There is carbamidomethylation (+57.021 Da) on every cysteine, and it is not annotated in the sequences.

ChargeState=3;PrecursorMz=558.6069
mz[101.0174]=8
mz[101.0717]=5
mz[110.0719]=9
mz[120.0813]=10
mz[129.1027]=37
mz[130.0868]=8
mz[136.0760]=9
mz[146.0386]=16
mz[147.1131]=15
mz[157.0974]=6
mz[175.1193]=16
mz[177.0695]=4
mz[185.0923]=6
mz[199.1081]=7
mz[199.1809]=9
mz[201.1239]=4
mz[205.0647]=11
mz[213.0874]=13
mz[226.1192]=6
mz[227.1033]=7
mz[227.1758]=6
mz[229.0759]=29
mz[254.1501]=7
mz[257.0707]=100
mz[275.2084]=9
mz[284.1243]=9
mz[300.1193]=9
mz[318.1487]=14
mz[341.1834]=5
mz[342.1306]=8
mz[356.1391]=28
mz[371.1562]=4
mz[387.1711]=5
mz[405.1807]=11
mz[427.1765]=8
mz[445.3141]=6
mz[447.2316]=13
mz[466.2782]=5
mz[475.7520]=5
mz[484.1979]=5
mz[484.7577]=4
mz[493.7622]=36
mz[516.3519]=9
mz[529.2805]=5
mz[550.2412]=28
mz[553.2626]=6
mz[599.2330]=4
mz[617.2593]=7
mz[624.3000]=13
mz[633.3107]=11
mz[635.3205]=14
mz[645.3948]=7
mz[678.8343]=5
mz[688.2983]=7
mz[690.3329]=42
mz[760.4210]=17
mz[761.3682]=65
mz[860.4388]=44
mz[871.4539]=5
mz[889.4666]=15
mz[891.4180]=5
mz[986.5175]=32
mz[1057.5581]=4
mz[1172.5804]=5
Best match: M(+15.99)GLSPDAPEDEAGIKK [0.99]
Calculated monoisotopic mass: 1672.7978 Da
Error: +0.6 ppm
Matched intensity: 41%
Observed mass: 1672.799 Da
Order taken from the database: M1-G2, G13-I14
Annotated peaks: y1 = 147.1131, y2 = 275.2084, y4 = 445.3141, y5 = 516.3519, y6 = 645.3948, y7 = 760.4210, y8 = 889.4666, y9 = 986.5175, y9++ = 493.7622, y10 = 1057.5581, y10++ = 529.2805, y11 = 1172.5804, y12++ = 635.3205, y13++ = 678.8343, b2 = 205.0647, b3 = 318.1487, b4 = 405.1807, b6 = 617.2593, b7 = 688.2983, y1-H2O = 129.1027, y1-NH3 = 130.0868, y8-H2O = 871.4539, y9-H2O++ = 484.7577, b3-CH4SO = 254.1501, b4-CH4SO = 341.1834, b4-H2O = 387.1711, b6-CH4SO = 553.2626, b7-CH4SO = 624.3000, a2 = 177.0695, int. PDA = 284.1243, int. SPD = 300.1193, int. PED = 342.1306, int. SPDA = 371.1562, int. PEDEAG = 599.2330

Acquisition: Species: Homo sapiens. Conditions of this sample: material: bladder tissue; method: LC-MS/MS, Q Exactive HF. Tandem mass spectra were obtained by HCD.